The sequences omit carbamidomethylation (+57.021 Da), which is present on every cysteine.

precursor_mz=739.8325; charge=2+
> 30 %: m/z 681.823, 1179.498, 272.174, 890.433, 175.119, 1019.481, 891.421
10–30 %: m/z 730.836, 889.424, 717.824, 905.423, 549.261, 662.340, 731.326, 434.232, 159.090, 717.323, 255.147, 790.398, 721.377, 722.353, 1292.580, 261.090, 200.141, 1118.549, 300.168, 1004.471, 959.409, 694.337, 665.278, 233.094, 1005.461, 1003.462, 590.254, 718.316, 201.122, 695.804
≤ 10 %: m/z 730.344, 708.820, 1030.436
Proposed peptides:
#1 WLCNDQIDASTR, probability 0.99
Modifications: only the fixed ones
Mass error: -7.8 ppm
Matched intensity: 47%
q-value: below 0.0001
Measured neutral mass: 1477.650 Da
Stretches of unproven order: A9-T11
Interpreted peaks:
immonium W 159.090
y1 175.119
a2 272.174
b2 300.168
y4 434.232
y5 549.261
y10^2+ 590.254
y6 662.340
p-H2O^2+ 730.836
p-NH3^2+ 731.326
y7 790.398
y8 905.423
y9 1019.481
y10 1179.498
y11 1292.580

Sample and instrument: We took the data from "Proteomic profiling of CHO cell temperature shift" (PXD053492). Sample origin: Cricetulus griseus. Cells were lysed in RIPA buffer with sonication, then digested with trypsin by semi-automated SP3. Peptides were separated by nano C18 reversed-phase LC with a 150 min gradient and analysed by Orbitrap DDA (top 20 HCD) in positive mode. The sample: strain: CHO-K1 (monoclonal antibody producing); material: cells; medium: SFM-II; treatment: 37 °C (no shift). Proteins were cut into peptides with trypsin. Acquisition: HCD on Orbitrap Eclipse.